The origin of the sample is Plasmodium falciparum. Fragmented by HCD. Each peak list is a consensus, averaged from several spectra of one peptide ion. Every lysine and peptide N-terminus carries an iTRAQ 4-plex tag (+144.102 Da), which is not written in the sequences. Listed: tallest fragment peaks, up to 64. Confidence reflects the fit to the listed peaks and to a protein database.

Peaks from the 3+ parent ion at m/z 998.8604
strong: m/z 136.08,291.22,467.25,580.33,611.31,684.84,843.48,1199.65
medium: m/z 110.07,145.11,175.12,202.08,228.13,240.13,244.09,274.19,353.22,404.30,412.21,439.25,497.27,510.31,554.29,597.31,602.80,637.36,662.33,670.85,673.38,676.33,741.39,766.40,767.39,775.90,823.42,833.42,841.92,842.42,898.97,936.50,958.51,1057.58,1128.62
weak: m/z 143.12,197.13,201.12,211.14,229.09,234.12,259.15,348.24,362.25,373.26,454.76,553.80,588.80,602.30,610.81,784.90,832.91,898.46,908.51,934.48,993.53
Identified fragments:
175.12 → y1 +R
274.19 → y2 +V
373.26 → y3 +V
510.31 → y4 +H
673.38 → y5 +Y
843.48 → y7 +GI
958.51 → y8 +D
1057.58 → y9 +V
1128.62 → y10 +A
1199.65 → y11 +A
259.15 → b1 +N
467.25 → b3 +AH
234.12 → b3^2
580.33 → b4 +L
637.36 → b5 +G
766.40 → b6 +E
823.42 → b7 +G
412.21 → b7^2
936.50 → b8 +L
993.53 → b9 +G
497.27 → b9^2
554.29 → b10^2 +N
611.31 → b11^2 +N
684.84 → b12^2 +F
741.39 → b13^2 +L
784.90 → b14^2 +S
841.92 → b15^2 +N
898.46 → b16^2 +I
602.30 → b11-18^2
602.80 → b11-17^2
676.33 → b12-17^2
775.90 → b14-18^2
832.91 → b15-18^2
833.42 → b15-17^2
439.25 → a3
908.51 → a8
201.12 → internal LS
202.08 → internal SN
228.13 → internal NI
229.09 → internal NN
244.09 → internal GEG
110.07 → imm(H)
136.08 → imm(Y)
145.11 → cleaved tag
767.39 → b6 13C
842.42 → b15^2 13C
898.97 → b16^2 13C
Suggested sequence: NAHLGEGLGNNFLSNIAAVDGIYHVVR - 99%
Formula: C130[13C]3H208N39[15N]O39 | Calculated monoisotopic mass: 2993.5593 Da | Explained intensity: 83%